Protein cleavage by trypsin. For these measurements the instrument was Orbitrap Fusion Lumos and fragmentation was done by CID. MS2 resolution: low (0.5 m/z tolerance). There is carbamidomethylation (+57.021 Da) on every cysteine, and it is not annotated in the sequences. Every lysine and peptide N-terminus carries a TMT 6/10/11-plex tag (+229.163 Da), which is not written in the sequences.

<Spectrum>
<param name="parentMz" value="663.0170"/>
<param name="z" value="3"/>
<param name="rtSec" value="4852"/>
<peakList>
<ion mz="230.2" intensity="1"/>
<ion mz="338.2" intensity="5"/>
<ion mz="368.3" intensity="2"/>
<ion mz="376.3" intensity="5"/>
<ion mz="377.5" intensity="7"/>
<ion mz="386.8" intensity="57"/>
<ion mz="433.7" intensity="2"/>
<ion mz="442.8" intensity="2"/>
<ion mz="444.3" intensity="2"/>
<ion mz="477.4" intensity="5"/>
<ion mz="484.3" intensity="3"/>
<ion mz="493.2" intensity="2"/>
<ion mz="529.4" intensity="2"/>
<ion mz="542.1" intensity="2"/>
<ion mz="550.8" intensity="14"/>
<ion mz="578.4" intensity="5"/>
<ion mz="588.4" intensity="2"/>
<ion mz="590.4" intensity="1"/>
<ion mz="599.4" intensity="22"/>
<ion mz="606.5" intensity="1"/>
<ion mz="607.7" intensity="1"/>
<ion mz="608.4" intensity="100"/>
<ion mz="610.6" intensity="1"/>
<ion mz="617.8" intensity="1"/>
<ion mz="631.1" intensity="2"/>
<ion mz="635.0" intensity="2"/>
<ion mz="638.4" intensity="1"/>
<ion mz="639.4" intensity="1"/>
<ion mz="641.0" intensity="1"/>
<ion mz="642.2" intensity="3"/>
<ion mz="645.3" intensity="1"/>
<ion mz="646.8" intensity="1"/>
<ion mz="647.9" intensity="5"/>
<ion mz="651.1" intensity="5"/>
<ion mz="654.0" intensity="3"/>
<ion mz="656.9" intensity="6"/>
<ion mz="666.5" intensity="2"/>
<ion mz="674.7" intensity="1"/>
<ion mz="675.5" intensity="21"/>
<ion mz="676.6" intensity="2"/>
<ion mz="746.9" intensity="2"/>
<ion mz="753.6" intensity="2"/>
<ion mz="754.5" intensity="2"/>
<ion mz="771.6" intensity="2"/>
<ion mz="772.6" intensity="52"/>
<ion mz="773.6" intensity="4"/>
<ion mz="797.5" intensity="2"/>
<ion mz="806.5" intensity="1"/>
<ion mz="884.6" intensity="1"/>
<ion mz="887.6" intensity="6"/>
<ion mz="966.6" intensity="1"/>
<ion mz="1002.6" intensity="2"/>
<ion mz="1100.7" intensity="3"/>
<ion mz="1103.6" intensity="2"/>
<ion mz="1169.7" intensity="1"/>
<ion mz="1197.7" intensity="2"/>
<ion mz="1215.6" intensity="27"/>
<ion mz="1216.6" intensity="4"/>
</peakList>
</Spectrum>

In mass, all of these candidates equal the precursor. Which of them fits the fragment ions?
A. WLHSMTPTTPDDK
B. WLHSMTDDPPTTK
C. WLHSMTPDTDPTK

B. Counting the matched b and y ions gives 14 for A, 25 for B and 16 for C.

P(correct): 99%
Peaks accounted for: y1 (376.3) | y2 (477.4) | y3 (578.4) | y4 (675.5) | y4++ (338.2) | y5 (772.6) | y5++ (386.8) | y6 (887.6) | y7 (1002.6) | y8 (1103.6) | b4++ (377.5) | b5++ (442.8) | b7 (1100.7) | b7++ (550.8) | b8 (1215.6) | b8++ (608.4) | b9++ (656.9) | y5-H2O (754.5) | b6-H2O++ (484.3) | b8-H2O (1197.7) | b8-H2O++ (599.4) | b9-H2O++ (647.9) | y4 isotope (676.6) | y5 isotope (773.6) | b8 isotope (1216.6)